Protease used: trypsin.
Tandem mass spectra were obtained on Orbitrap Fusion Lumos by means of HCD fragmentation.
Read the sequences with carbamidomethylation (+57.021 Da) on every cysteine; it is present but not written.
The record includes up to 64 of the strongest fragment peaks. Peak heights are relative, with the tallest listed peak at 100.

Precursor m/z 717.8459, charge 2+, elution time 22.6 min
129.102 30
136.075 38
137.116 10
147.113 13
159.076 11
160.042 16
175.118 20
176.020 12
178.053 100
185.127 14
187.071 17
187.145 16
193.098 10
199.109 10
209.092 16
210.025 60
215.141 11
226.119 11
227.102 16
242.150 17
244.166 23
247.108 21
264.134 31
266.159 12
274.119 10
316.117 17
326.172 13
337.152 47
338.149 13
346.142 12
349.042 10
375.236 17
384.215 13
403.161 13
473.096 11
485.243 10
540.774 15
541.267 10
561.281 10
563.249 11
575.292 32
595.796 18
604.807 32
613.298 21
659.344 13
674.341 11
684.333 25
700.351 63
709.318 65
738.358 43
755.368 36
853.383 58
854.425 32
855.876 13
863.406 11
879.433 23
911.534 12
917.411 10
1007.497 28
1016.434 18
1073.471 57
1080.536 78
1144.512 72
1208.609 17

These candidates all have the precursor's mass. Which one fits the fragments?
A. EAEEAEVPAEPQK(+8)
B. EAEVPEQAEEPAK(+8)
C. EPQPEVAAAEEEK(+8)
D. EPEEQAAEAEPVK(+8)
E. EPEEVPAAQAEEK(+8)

Answer: C

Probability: 99%
Peaks accounted for:
- y1-H2O, 137.116
- a2, 199.109
- b2-H2O, 209.092
- b2, 227.102
- int(VAA), 242.150
- y2-H2O, 266.159
- int(PEV), 326.172
- b3-H2O, 337.152
- y10++, 540.774
- b5-H2O, 563.249
- y11-H2O++, 595.796
- y11++, 604.807
- y5, 613.298
- y6, 684.333
- y7-NH3, 738.358
- y7, 755.368
- y8, 854.425
- y10, 1080.536
- y11, 1208.609